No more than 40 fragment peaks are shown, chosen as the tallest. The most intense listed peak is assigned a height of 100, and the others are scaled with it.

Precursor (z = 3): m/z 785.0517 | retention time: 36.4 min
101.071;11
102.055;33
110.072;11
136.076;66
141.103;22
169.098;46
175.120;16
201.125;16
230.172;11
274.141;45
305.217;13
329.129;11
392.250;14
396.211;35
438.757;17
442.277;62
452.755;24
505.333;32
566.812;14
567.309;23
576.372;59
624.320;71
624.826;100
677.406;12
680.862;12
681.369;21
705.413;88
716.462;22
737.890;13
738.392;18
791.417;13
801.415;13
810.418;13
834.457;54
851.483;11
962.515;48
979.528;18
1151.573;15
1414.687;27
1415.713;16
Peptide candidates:
* [+304.2071]-HPHDIIDDINSWC[+57.0215]SGVPS	0.90
PTMs: a TMTpro tag on the N-terminus and carbamidomethylation on C13
Error: +8.6 ppm
Matched intensity: 33%
Bonds covered: 7 of 17
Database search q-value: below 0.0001
Source protein: Large ribosomal subunit protein uL11 (Rpl12, Q8C2K0)
Protein positions: 147-164
Precursor neutral mass: 2352.133 Da
What each peak is:
101.071;11 ?
102.055;33 ?
110.072;11 imm(H)
136.076;66 ?
141.103;22 ?
169.098;46 ?
175.120;16 ?
201.125;16 ?
230.172;11 ?
274.141;45 ?
305.217;13 intact tag
329.129;11 ?
392.250;14 ?
396.211;35 b4(2+)
438.757;17 ?
442.277;62 b1
452.755;24 b5(2+)
505.333;32 ?
566.812;14 b7(2+)
567.309;23 ?
576.372;59 ?
624.320;71 b8(2+)
624.826;100 b8(2+) isotope
677.406;12 ?
680.862;12 b9(2+)
681.369;21 ?
705.413;88 ?
716.462;22 ?
737.890;13 b10(2+)
738.392;18 b10(2+) isotope
791.417;13 b4
801.415;13 ?
810.418;13 ?
834.457;54 ?
851.483;11 ?
962.515;48 ?
979.528;18 ?
1151.573;15 ?
1414.687;27 ?
1415.713;16 ?

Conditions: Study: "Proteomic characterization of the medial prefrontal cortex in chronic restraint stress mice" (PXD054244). The sample derives from Mus musculus. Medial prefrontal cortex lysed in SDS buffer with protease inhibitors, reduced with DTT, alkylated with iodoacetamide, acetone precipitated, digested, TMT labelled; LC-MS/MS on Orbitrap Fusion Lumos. The sample: material: medial prefrontal cortex. The proteins had been digested by trypsin. MS instrument: Orbitrap Fusion Lumos.